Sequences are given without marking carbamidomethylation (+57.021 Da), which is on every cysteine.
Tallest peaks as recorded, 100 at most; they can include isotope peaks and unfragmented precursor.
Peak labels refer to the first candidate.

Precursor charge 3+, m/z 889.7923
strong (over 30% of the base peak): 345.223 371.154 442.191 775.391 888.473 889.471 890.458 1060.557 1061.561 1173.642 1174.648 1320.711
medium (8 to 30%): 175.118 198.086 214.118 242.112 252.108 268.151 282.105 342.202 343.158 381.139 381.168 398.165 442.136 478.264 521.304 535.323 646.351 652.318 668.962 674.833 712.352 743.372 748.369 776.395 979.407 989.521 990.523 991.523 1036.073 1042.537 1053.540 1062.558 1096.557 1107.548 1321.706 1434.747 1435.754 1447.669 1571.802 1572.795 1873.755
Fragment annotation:
- 1060.56: y10
- 371.15: b3
- 1061.56: y10+i
- 1173.64: y11
- 345.22: y3
- 442.19: b4
- 1320.71: y12
- 1174.65: y11+i
- 775.39: y7
- 242.11: b2
- 989.52: y9
- 175.12: y1
- 1435.75: y13+i
- 1434.75: y13
- 1571.80: y14
- 990.52: y9+i
- 1321.71: y12+i
- 991.52: y9+2i
- 252.11: internal HN
- 1096.56: b10
- 214.12: a2
- 1572.80: y14+i
- 646.35: y6
- 776.40: y7+i
- 343.16: a3
- 342.20: internal LEV
- 1062.56: y10+2i
Suggested sequence: [+26.0157]-TNEAIDKNAIHNFIATLEVSDAVR
Estimated confidence: strong
Modifications: an acetaldehyde adduct on the N-terminus; Calculated mass: 2666.3664 Da; Precursor mass error: -4.2 ppm; Explained intensity: 61%; Cleavages seen: 13 of 23; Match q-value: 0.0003; Protein match: Adenylosuccinate lyase (Fjoh_5015, A5F9V7); Taxon: Flavobacterium johnsoniae; Residues the ladder does not order: T1-N2, I5-I10, T16-L17, V19-D21, A22-V23

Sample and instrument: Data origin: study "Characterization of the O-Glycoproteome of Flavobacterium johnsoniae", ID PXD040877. Sample: Flavobacterium johnsoniae UW101. Conditions of this sample: strain: UW101; material: soluble fraction; extract: SDS-PAGE gel bands, trypsin digest. The digesting enzyme was trypsin. Which instrument? Orbitrap Fusion Lumos.